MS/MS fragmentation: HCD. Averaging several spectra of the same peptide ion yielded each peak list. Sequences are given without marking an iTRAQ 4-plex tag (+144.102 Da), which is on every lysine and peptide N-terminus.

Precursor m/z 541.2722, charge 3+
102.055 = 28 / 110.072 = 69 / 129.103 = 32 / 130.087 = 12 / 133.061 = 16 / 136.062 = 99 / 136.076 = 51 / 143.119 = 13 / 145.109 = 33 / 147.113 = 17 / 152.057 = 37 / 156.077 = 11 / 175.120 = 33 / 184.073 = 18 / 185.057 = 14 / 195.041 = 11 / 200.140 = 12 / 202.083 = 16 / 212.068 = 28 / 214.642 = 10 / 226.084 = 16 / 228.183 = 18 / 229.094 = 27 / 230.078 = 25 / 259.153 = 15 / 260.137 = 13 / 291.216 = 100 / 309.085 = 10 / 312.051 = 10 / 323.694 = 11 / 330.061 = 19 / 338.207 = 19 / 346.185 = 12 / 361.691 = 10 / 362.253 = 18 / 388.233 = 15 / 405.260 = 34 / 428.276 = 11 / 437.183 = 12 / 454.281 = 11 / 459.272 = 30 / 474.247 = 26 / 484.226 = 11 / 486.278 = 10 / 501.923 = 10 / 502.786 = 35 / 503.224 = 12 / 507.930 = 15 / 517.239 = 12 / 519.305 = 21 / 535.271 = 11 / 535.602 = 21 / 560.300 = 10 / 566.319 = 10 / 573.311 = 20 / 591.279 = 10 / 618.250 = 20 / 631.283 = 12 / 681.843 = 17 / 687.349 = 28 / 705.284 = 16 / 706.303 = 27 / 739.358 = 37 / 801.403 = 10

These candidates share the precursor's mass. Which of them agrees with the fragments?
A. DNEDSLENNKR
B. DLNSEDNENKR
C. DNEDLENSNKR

The answer is A.

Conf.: very strong
Peak labels: 102.055 -> E immonium, 145.109 -> cleaved tag, 175.120 -> y1+, 260.137 -> b1+, 338.207 -> y4++, 346.185 -> a2+, 459.272 -> y6++, 502.786 -> y7++, 503.224 -> b3+, 535.271 -> precursor-H2O+++, 535.602 -> precursor-NH3+++, 560.300 -> y8++, 618.250 -> b4+, 681.843 -> y10++, 705.284 -> b5+